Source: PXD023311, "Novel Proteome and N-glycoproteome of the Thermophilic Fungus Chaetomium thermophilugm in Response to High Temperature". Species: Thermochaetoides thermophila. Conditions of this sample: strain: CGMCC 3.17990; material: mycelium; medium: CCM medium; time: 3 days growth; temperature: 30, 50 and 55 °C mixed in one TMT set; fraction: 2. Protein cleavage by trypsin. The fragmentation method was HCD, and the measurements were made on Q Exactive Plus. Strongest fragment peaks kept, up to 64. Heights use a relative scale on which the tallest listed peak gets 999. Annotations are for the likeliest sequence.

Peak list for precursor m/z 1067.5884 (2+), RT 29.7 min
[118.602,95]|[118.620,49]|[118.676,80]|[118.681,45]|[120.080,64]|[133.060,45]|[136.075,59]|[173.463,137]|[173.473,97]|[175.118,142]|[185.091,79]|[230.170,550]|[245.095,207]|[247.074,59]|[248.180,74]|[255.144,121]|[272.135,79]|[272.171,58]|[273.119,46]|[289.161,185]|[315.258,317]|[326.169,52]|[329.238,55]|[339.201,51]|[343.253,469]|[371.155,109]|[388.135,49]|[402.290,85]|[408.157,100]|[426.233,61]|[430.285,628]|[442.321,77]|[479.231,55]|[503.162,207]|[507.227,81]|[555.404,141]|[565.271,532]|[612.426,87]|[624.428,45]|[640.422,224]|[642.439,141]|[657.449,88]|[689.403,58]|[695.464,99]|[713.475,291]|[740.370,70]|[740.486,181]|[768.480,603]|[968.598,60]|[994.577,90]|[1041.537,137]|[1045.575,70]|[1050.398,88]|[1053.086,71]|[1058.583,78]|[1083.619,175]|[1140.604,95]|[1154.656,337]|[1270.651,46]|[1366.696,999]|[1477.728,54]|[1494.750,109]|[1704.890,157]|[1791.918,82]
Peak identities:
120.080 → imm(F)
136.075 → imm(Y)
175.118 → y1
185.091 → int SP
230.170 → intact tag
255.144 → y2-17
272.171 → y2
315.258 → a1
326.169 → int PEV
339.201 → int PLQ
343.253 → b1
402.290 → a2
426.233 → int SPLQ
430.285 → b2
612.426 → a4
640.422 → b4
740.370 → y6
740.486 → a5
768.480 → b5
994.577 → b7
1041.537 → y9
1058.583 → prec-18(2+)
1140.604 → y10
1366.696 → y12
1477.728 → y13-17
1494.750 → y13
1704.890 → y15
1791.918 → y16
Best match: (tmt)-ISPLQPEVTTVYFASPR, 99%
Precursor mass error: -2.4 ppm; Share of listed intensity explained: 58%; Cleavages seen: 9 of 16; Protein: Putative ubiquitin fusion degradation protein (CTHT_0001560, G0RZ35); Protein positions: 368-384; Organism: Chaetomium thermophilum; Precursor neutral mass: 2133.162 Da